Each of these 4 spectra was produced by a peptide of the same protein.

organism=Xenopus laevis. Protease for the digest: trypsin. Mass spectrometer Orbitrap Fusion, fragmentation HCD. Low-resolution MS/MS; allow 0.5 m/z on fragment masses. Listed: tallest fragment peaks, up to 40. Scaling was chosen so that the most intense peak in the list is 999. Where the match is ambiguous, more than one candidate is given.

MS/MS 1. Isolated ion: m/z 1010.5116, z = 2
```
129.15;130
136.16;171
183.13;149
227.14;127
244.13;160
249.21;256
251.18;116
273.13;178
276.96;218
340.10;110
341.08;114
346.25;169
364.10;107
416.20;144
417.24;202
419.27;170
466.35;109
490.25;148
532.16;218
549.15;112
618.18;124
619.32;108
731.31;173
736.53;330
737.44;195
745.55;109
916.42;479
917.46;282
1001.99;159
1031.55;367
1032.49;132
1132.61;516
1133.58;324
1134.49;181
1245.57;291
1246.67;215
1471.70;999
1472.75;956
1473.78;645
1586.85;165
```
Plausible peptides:
1) IYSANPELTDGQIQAMLR	0.99
Ion assignments:
```
129.15;130 ?
136.16;171 immonium Y
183.13;149 ?
227.14;127 ?
244.13;160 ?
249.21;256 a2
251.18;116 ?
273.13;178 ?
276.96;218 b2
340.10;110 ?
341.08;114 ?
346.25;169 b3-H2O
364.10;107 b3
416.20;144 ?
417.24;202 b4-H2O
419.27;170 y3
466.35;109 ?
490.25;148 y4
532.16;218 b5-NH3
549.15;112 b5
618.18;124 y5
619.32;108 ?
731.31;173 y6
736.53;330 y13++
737.44;195 ?
745.55;109 ?
916.42;479 y8
917.46;282 y8 isotope
1001.99;159 ?
1031.55;367 y9
1032.49;132 y9 isotope
1132.61;516 y10
1133.58;324 y10 isotope
1134.49;181 ?
1245.57;291 y11
1246.67;215 y11 isotope
1471.70;999 y13
1472.75;956 y13 isotope
1473.78;645 ?
1586.85;165 ?
```

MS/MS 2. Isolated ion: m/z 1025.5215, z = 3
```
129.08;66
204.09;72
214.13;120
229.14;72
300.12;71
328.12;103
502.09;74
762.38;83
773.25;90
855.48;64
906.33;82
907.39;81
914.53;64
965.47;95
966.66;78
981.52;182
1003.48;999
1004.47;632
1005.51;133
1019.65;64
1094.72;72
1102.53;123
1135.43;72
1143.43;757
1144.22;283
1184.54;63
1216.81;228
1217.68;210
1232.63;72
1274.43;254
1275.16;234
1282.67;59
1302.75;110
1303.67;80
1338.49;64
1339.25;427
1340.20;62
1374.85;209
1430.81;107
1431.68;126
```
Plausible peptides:
1) VNNAEDFPNLFRQVQAEVPGSPIFVMR	0.99
Ion assignments:
```
129.08;66 ?
204.09;72 ?
214.13;120 b2
229.14;72 ?
300.12;71 a3
328.12;103 b3
502.09;74 y9++
762.38;83 y6
773.25;90 b7-NH3 or b13++
855.48;64 ?
906.33;82 y8
907.39;81 ?
914.53;64 ?
965.47;95 ?
966.66;78 ?
981.52;182 y17++
1003.48;999 y9
1004.47;632 y9 isotope
1005.51;133 ?
1019.65;64 parent-H2O+++
1094.72;72 y19++
1102.53;123 y10
1135.43;72 ?
1143.43;757 y20++
1144.22;283 ?
1184.54;63 ?
1216.81;228 y21++
1217.68;210 ?
1232.63;72 ?
1274.43;254 y22++
1275.16;234 ?
1282.67;59 ?
1302.75;110 y12
1303.67;80 y12 isotope
1338.49;64 y23++
1339.25;427 ?
1340.20;62 ?
1374.85;209 ?
1430.81;107 y13
1431.68;126 y25++
```

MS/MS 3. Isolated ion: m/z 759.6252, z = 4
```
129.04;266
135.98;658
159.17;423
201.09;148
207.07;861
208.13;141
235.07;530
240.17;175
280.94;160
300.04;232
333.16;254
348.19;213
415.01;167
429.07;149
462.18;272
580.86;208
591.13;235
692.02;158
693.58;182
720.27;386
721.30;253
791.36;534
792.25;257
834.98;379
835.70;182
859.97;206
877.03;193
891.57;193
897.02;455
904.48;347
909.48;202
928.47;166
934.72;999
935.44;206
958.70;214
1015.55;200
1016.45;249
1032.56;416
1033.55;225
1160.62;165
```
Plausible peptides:
1) AYLWDNNKDVVEWLEKQLAEEEGTR	0.99
Ion assignments:
```
129.04;266 ?
135.98;658 immonium Y
159.17;423 immonium W
201.09;148 ?
207.07;861 a2
208.13;141 ?
235.07;530 b2
240.17;175 ?
280.94;160 ?
300.04;232 ?
333.16;254 y3
348.19;213 b3
415.01;167 ?
429.07;149 ?
462.18;272 y4
580.86;208 y10++
591.13;235 y5
692.02;158 ?
693.58;182 ?
720.27;386 y6
721.30;253 ?
791.36;534 y7
792.25;257 y7 isotope
834.98;379 y21+++
835.70;182 ?
859.97;206 ?
877.03;193 ?
891.57;193 ?
897.02;455 y22+++
904.48;347 y8
909.48;202 ?
928.47;166 ?
934.72;999 y23+++
935.44;206 ?
958.70;214 y16++
1015.55;200 ?
1016.45;249 y17++
1032.56;416 y9
1033.55;225 y9 isotope
1160.62;165 y10
```

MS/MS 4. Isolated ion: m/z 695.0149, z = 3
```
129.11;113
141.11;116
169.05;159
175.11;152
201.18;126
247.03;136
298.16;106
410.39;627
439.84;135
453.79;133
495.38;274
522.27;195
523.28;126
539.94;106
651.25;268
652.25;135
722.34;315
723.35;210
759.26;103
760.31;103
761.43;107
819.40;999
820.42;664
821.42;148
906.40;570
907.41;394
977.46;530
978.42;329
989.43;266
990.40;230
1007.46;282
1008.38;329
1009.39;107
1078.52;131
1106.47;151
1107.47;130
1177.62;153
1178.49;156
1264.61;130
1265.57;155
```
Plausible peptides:
1) MDLQRDFTVASPAEFVTR	0.99
Ion assignments:
```
129.11;113 ?
141.11;116 ?
169.05;159 ?
175.11;152 y1
201.18;126 ?
247.03;136 b2
298.16;106 ?
410.39;627 y7++
439.84;135 ?
453.79;133 b7++ or y8++
495.38;274 ?
522.27;195 y4
523.28;126 ?
539.94;106 ?
651.25;268 y5
652.25;135 y5 isotope
722.34;315 y6
723.35;210 ?
759.26;103 b6
760.31;103 ?
761.43;107 ?
819.40;999 y7
820.42;664 y7 isotope
821.42;148 ?
906.40;570 y8 or b7
907.41;394 ?
977.46;530 y9
978.42;329 y9 isotope
989.43;266 b8-H2O
990.40;230 ?
1007.46;282 b8
1008.38;329 ?
1009.39;107 ?
1078.52;131 ?
1106.47;151 b9
1107.47;130 b9 isotope
1177.62;153 y11 or b10
1178.49;156 ?
1264.61;130 b11
1265.57;155 ?
```

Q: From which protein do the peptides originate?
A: acetyl-CoA carboxylase (acaca.S, A0A1L8H7I7).